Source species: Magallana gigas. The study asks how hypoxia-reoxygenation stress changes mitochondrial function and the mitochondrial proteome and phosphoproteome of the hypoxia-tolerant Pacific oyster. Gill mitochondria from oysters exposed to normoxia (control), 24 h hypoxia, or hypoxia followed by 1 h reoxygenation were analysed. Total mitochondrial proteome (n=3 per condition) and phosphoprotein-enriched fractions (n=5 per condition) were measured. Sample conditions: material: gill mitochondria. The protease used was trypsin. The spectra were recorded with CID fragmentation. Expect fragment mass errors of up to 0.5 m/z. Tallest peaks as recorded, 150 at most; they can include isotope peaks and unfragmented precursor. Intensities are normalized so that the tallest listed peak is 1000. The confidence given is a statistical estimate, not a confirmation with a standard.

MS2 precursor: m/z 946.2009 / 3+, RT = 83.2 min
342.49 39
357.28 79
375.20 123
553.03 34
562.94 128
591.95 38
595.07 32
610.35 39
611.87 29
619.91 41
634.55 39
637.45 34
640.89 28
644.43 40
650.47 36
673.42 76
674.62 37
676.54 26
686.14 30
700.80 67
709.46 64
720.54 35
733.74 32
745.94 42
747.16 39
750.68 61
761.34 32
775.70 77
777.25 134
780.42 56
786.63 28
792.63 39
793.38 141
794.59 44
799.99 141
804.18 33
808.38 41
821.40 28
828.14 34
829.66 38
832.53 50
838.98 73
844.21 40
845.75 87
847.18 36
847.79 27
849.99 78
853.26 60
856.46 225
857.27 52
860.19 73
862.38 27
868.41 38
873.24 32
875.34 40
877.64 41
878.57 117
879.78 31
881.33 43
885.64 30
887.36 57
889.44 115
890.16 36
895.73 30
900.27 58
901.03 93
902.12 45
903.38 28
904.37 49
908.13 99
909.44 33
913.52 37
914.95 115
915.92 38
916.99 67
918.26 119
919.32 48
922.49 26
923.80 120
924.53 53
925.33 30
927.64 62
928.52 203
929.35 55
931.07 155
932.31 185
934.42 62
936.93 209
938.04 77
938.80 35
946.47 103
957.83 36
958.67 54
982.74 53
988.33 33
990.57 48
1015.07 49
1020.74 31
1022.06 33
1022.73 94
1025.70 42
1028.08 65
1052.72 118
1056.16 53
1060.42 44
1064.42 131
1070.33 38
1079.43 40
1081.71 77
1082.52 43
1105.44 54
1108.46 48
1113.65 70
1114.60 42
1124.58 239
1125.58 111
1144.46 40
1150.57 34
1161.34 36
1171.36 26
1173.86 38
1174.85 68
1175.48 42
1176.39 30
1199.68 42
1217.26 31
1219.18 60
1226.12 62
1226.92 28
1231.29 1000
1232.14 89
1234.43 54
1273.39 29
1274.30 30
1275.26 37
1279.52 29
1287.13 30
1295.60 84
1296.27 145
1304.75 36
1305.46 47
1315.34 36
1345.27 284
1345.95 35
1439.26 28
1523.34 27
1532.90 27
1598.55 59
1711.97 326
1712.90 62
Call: VVAVIGAVVDVQFDDALPQILNALEVK as its M+1 isotope
Reliability: fair
Other contenders: VVAVIGAVVDVQFDDALPQILN(+0.98)ALEVK (speculative)
The 1 Da shift has two readings: isotope or deamidation.
Neutral mass: 2835.581 Da (M+1 peak)
Matched peaks, taking the likeliest candidate: y3+ = 375.20, y6+ = 673.42, y10+ = 1124.58, y10++ = 562.94, y19++ = 1064.42, b7+ = 610.35, b8+ = 709.46, b10+ = 923.80, b11+ = 1022.73, b16++ = 799.99, b17+ = 1711.97, b17++ = 856.46, b24++ = 1231.29, b25++ = 1295.60, b26++ = 1345.27, y10+ iso1 = 1125.58, b17+ iso1 = 1712.90